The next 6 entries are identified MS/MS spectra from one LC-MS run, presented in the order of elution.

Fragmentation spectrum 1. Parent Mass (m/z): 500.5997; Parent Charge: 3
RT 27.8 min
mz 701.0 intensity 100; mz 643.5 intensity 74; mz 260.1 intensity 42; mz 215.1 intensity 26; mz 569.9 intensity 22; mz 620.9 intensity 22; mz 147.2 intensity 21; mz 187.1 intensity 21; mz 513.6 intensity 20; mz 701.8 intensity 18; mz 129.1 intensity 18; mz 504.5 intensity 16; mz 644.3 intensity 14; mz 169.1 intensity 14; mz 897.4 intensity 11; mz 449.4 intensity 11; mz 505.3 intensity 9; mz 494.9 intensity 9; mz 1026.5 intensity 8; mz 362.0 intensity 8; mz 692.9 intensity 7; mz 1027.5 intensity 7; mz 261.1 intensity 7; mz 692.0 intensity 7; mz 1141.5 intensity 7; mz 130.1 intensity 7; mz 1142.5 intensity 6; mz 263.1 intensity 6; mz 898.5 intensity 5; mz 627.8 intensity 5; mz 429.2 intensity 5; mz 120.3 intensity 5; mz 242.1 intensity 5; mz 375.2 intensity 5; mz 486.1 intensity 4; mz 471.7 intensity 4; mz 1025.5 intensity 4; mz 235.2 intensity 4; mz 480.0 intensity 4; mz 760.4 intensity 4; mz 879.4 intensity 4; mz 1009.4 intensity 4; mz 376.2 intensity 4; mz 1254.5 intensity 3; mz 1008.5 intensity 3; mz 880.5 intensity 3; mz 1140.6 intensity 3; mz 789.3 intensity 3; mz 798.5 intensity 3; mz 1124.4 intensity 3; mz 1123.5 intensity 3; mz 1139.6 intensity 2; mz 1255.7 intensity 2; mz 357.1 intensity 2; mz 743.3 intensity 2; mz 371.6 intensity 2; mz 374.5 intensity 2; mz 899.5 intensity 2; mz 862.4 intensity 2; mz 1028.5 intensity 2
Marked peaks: y1 +K (147.2), y2 +I (260.1), y3 +D (375.2), y6 +QEK (760.4), y7 +H (897.4), y7^2+ (449.4), y8 +Q (1025.5), y8^2+ (513.6), y9^2+ +L (569.9), y10^2+ +F (643.5), y11^2+ +D (701.0), b2 +VD (215.1), b3 +F (362.0), b10^2+ (620.9), y1-H2O (129.1), y2-H2O (242.1), y3-H2O (357.1), y6-NH3 (743.3), y7-H2O (879.4), y8-NH3 (1008.5), y8-H2O^2+ (504.5), a2 (187.1), precursor-H2O^3+ (494.9), y7 iso1 (898.5)
Best candidate: VDFLQHQEKDIK, probability 98%
Modified residues: none
Intensity explained: 70%
From protein: RNA-binding protein 26 (Rbm26, Q6NZN0)
Location: 95-106
Observed mass: 1498.777 Da

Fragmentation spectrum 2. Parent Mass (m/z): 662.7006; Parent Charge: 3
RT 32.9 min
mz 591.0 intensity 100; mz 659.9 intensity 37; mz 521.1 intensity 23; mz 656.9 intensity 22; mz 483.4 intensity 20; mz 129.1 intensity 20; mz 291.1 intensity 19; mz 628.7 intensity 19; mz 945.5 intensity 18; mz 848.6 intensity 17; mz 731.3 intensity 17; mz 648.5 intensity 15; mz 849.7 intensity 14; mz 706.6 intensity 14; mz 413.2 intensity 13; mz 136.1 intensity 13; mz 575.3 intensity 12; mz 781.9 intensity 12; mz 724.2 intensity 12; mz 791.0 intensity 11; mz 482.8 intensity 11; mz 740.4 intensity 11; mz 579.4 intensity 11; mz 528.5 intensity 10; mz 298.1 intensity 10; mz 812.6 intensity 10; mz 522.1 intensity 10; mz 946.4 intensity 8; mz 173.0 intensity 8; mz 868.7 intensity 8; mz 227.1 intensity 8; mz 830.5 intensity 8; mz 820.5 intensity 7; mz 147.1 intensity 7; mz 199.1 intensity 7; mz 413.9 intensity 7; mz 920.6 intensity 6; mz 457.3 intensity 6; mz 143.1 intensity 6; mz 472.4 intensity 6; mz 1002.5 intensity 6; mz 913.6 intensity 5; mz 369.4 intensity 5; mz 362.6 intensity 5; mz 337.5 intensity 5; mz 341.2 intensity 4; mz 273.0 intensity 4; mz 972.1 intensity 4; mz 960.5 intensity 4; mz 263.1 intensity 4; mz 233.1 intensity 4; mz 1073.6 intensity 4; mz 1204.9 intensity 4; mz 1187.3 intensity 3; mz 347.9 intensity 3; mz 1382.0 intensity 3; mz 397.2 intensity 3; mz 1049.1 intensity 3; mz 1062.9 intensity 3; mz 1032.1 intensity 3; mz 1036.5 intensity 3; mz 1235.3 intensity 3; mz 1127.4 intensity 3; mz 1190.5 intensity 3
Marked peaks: y1 +K (147.1), y3 +SG (291.1), y7 (731.3), y8 +V (830.5), y9 +D (945.5), y10 +K (1073.6), y13^2+ +KPL (706.6), y16^3+ +SRD (591.0), b5 (575.3), b8 +KPL (913.6), b9^2+ +K (521.1), b11^2+ +DV (628.7), b14^2+ +IIV (791.0), b15^2+ +D (848.6), b17^2+ +SG (920.6), y1-H2O (129.1), y8-H2O (812.6), y10-H2O^2+ (528.5), b2-H2O (199.1), b14-H2O^2+ (781.9), precursor-H2O^3+ (656.9), y9 iso1 (946.4)
Best candidate: TDSRDKPLKDVIIVDSGK, probability 90%
Modified residues: none
Intensity explained: 54%
From protein: Peptidyl-prolyl cis-trans isomerase B (Ppib, P24369)
Location: 187-204
Observed mass: 1985.080 Da

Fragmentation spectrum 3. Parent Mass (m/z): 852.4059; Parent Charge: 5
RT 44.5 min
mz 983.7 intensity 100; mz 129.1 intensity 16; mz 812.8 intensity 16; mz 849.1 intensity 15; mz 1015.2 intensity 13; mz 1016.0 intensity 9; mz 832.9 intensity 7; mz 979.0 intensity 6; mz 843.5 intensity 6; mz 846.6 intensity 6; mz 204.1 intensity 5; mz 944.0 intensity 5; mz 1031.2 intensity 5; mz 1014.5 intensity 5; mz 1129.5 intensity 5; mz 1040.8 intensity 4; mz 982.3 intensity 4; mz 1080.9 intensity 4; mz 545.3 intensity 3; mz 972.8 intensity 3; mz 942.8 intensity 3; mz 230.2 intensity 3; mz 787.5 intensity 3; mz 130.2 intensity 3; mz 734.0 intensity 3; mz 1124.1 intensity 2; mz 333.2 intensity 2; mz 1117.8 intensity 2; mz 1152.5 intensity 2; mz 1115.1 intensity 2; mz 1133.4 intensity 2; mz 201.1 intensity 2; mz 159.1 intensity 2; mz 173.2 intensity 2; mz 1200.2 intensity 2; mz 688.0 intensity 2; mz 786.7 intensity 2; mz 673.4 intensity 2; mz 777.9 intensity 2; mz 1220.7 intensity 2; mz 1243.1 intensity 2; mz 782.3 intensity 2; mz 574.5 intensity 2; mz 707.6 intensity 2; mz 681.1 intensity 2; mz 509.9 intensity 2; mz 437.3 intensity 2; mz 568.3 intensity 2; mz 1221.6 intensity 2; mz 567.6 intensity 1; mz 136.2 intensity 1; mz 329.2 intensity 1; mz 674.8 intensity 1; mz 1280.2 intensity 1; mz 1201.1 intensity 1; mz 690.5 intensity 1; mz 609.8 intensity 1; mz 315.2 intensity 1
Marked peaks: y2 +GK (204.1), y3 +E (333.2), y5 +PD (545.3), y10 (1133.4), y17^2+ (944.0), y19^2+ +SS (1031.2), b2 +VT (201.1), y1-H2O (129.1), a2 (173.2), precursor-H2O^5+ (849.1)
Best candidate: VTKPDLVHQEAVDKEESYESSGEHESLTMESLKPDEGK, probability 99%
Modified residues: none
Intensity explained: 19%
From protein: Microtubule-associated protein 2 (Map2, P20357)
Location: 1120-1157
Observed mass: 4256.993 Da

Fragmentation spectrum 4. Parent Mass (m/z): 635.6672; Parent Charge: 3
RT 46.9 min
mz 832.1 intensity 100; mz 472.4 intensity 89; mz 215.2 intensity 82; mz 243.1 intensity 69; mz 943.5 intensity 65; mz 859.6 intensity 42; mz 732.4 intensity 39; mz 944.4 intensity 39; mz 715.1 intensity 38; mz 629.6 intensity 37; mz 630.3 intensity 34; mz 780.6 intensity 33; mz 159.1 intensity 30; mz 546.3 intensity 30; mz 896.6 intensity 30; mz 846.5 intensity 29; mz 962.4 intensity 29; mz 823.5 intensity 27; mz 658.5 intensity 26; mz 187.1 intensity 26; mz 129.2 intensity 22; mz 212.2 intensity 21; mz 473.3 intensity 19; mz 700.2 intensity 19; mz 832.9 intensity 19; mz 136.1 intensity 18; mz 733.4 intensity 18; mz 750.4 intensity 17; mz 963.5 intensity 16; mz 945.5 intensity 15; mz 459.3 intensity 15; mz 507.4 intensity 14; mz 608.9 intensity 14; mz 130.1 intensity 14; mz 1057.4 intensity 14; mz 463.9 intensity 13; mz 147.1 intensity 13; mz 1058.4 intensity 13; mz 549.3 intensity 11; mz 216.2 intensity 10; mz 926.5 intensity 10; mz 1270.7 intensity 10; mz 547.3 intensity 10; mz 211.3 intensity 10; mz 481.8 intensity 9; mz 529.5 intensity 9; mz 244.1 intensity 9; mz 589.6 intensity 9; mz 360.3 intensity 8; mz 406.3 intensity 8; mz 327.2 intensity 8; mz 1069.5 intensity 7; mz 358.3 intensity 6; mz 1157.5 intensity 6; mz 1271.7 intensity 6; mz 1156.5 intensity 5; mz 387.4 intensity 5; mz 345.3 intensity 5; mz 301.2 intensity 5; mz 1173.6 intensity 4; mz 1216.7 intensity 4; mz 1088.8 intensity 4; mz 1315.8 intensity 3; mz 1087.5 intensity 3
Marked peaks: y1 +K (147.1), y3 +NV (360.3), y4 +V (459.3), y5 +S (546.3), y6 +W (732.4), y7 +N (846.5), y8 +P (943.5), y8^2+ (472.4), y9 +N (1057.4), y9^2+ (529.5), y11 +NV (1270.7), y12^2+ +K (700.2), y13^2+ +T (750.4), y14^2+ +Y (832.1), y15^2+ +E (896.6), b2 +LE (243.1), b3 +Y (406.3), b8 (962.4), b8^2+ (481.8), b10 +PN (1173.6), y1-H2O (129.2), y8-NH3 (926.5), a2 (215.2), precursor-H2O^3+ (629.6), immonium Y (136.1), immonium W (159.1), y5 iso1 (547.3), y6 iso1 (733.4), y8 iso1 (944.4), b8 iso1 (963.5), y11 iso1 (1271.7)
Best candidate: LEYTKNVNPNWSVNVK, probability 99%
Modified residues: none
Intensity explained: 65%
From protein: Serine/threonine-protein kinase DCLK1 (Dclk1, Q9JLM8)
Location: 140-155
Observed mass: 1903.980 Da

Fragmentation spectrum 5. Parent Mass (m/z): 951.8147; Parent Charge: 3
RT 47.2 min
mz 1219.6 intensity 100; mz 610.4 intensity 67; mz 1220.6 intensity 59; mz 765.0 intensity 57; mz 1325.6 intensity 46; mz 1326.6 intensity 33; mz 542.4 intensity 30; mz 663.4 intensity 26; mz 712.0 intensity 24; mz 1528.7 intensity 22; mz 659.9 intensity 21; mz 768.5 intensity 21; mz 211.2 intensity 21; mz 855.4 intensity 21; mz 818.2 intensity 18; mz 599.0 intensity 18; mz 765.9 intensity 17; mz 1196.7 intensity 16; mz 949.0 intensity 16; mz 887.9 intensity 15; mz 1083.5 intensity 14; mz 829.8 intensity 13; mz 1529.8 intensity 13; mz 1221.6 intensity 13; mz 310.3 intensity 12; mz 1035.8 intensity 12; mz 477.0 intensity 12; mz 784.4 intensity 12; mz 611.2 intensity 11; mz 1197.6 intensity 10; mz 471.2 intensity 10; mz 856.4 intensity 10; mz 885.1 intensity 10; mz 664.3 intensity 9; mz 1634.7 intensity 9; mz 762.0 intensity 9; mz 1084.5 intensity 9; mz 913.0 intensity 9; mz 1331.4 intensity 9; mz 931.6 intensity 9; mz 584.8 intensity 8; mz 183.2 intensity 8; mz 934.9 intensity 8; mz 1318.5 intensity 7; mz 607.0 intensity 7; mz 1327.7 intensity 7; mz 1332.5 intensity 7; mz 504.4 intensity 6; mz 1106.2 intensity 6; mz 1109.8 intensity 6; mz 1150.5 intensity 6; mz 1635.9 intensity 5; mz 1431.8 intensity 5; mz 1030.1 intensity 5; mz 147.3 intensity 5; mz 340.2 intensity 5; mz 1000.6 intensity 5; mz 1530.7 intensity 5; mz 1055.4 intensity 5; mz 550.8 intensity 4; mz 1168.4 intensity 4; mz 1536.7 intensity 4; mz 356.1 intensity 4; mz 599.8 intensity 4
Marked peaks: y1 +K (147.3), y11 (1219.6), y11^2+ (610.4), y12 +V (1318.5), y12^2+ (659.9), y13 +L (1431.8), y14 +P (1528.7), y14^2+ (765.0), y15^2+ +E (829.8), y19^2+ (1035.8), b7 (784.4), b8 +A (855.4), b9^2+ +P (477.0), b10 +M (1083.5), b10^2+ (542.4), b11 +I (1196.7), b11^2+ (599.0), b12 +E (1325.6), b12^2+ (663.4), b13^2+ +P (712.0), b14^2+ +L (768.5), b15 +V (1634.7), b15^2+ (818.2), a10 (1055.4), b8 iso1 (856.4), b10 iso1 (1084.5), b11 iso1 (1197.6), y11 iso1 (1220.6), b12 iso1 (1326.6), y14 iso1 (1529.8), b15 iso1 (1635.9)
Best candidate: LAARQEDAPMIEPLVPEETKQSSGEK, probability 90%
Modified residues: none
Intensity explained: 72%
From protein: Band 4.1-like protein 3 (Epb41l3, Q9WV92)
Location: 605-630
Observed mass: 2852.422 Da

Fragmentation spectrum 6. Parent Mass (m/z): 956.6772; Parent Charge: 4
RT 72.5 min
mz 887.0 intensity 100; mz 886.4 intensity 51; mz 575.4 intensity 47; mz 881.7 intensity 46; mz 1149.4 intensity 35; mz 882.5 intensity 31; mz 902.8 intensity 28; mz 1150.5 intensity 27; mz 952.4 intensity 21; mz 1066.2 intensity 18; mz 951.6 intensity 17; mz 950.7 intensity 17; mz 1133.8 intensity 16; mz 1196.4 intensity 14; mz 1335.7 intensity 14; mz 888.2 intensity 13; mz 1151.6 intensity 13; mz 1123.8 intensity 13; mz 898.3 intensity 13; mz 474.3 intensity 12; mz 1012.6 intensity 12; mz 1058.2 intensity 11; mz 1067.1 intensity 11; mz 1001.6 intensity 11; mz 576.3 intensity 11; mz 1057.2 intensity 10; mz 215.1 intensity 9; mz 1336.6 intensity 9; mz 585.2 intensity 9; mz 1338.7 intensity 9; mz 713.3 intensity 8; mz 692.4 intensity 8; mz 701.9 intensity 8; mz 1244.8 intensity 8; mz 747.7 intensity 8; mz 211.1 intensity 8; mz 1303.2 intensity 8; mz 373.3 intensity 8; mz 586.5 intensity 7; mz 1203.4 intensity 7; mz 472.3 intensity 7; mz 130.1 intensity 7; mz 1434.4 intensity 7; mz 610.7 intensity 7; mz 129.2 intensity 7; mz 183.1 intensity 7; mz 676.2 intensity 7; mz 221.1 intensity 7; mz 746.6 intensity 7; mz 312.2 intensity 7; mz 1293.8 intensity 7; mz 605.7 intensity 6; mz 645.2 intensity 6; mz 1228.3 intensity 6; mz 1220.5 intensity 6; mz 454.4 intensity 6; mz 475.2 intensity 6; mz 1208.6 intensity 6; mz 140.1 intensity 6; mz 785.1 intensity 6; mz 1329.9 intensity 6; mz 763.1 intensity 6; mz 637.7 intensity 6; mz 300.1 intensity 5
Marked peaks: y4 (474.3), y11 (1149.4), y11^2+ (575.4), y12 +A (1220.5), y12^2+ (610.7), y13 +D (1335.7), b2 +VD (215.1), b4 +TG (373.3), b5 +V (472.3), b6 +I (585.2), b13^2+ (692.4), b19^2+ (1001.6), b20^2+ +E (1066.2), y1-NH3 (130.1), y12-NH3 (1203.4), b5-H2O (454.4), b20-H2O^2+ (1057.2), precursor-H2O^4+ (952.4), y11 iso1 (1150.5), y13 iso1 (1336.6)
Best candidate: VDTGVILEEGELKDDGEDSEMQVDAPSDSSAMAQQK, probability 90%
Modified residues: none
Intensity explained: 32%
From protein: Cleavage and polyadenylation specificity factor subunit 2 (Cpsf2, O35218)
Location: 642-677
Observed mass: 3822.680 Da

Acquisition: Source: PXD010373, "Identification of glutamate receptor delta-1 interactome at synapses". Material from Mus musculus was analysed. Peptides were generated by digestion with trypsin. Fragmentation: HCD; instrument: Orbitrap Fusion Lumos. Expect fragment mass errors of up to 0.5 m/z.